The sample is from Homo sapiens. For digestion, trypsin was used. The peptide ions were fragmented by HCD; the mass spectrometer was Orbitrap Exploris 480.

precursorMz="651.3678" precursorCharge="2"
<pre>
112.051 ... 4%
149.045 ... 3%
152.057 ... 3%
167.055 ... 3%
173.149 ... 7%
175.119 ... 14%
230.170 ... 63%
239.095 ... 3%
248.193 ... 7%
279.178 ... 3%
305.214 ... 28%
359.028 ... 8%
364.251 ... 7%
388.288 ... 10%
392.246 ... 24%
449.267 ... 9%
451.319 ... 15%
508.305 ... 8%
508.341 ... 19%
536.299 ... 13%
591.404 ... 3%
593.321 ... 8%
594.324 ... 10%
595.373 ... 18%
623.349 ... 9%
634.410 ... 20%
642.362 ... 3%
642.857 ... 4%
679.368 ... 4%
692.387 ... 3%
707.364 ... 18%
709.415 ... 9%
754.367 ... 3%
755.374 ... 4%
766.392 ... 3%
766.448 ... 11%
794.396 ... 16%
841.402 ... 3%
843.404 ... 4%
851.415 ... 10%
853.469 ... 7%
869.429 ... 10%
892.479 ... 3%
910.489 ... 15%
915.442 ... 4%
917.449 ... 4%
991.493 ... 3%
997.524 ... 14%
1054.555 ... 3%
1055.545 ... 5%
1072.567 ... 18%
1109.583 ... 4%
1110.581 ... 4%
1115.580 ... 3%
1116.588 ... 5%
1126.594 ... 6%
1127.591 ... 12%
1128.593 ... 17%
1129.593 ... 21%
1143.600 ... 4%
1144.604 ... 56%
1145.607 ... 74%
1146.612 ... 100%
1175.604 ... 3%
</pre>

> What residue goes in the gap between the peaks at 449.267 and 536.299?
The distance between the peaks is 87.032, which fits the residue mass of serine (S), 87.032.

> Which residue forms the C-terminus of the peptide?
Lysine, i.e. K.

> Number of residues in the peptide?
8 amino acid residues.

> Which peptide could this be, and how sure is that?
{"[+304.2071]-SGSGNSGK[+304.2071]": "99%"}

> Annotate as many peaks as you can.
- 305.214: whole tag
- 364.251: a1
- 392.246: b1
- 449.267: b2
- 451.319: y1
- 508.305: a3
- 508.341: y2
- 536.299: b3
- 593.321: b4
- 595.373: y3
- 642.362: precursor-H2O^2
- 642.857: precursor-NH3^2
- 679.368: a5
- 692.387: y4-NH3
- 707.364: b5
- 709.415: y4
- 794.396: b6
- 851.415: b7
- 853.469: y6
- 892.479: y7-H2O
- 910.489: y7